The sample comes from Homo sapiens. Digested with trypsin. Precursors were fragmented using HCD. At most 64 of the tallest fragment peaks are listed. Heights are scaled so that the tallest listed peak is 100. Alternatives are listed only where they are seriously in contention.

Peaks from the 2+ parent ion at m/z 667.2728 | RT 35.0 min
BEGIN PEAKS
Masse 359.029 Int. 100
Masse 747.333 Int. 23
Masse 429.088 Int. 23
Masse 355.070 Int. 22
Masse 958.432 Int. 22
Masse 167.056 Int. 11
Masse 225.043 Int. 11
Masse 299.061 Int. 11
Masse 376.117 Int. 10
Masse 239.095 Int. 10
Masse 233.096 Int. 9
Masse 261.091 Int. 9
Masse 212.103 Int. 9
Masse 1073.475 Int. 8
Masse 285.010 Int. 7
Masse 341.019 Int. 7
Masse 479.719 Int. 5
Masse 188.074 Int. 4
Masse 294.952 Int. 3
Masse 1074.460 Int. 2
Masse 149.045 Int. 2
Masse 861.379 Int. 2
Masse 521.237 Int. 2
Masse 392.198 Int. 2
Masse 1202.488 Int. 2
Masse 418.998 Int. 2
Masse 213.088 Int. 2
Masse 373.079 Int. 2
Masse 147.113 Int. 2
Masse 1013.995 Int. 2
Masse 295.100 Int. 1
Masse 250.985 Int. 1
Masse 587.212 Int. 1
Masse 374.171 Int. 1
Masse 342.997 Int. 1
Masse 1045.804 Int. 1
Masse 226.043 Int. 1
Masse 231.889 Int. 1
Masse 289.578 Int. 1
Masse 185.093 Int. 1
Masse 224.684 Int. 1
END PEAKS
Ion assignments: 147.11 y1 +K, 392.20 y3 +NM, 521.24 y4 +E, 747.33 y6 +PE, 374.17 y6(2+), 861.38 y7 +N, 958.43 y8 +P, 479.72 y8(2+), 1202.49 y10 +ED, 261.09 b2 +ME, 376.12 b3 +D, 587.21 b5 +PN, 233.10 a2
Best hit: MEDPNPEENMK - very strong
Modified residues: none | Elemental formula: C53H84N14O22S2 | Precursor error: -1.2 ppm | Bond coverage: 8 of 10 | Taxon: Homo sapiens | Residues the ladder does not order: P6-E7, N9-M10